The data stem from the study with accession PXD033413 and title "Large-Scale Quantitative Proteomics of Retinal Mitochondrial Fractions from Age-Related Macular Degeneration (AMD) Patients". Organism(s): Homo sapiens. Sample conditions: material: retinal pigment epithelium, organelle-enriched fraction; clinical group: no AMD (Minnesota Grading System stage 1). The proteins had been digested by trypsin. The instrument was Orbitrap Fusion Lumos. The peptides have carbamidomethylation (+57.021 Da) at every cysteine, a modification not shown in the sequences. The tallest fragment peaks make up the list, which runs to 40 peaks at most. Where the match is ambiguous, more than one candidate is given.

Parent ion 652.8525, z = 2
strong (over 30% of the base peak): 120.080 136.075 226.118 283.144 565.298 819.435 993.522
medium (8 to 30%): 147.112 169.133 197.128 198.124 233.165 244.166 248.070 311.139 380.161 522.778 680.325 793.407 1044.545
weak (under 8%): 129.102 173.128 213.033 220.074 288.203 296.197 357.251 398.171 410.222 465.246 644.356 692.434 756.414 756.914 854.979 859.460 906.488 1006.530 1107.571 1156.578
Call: FLPQPFTGEIR
P(correct): 90%
Not ruled out: none close
Mods: none; Bond coverage: 3 of 10; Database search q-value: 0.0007; Precursor neutral mass: 1303.690 Da; Stretches of unproven order: F1-L2, P3-Q4, P5-E9, I10-R11
Fragment assignments: 120.08 = Imm-F; 233.17 = a2; 288.20 = y2; 410.22 = y7++; 465.25 = y8-H2O++; 522.78 = y9++; 819.44 = y7; 1044.55 = y9
Probable co-eluting peptide: FYSLLDPSYAK/2 at m/z 652.33, with 147.11 = y1; 311.14 = b2; 398.17 = b3; 565.30 = y5; 680.33 = y6; 793.41 = y7; 906.49 = y8; 993.52 = y9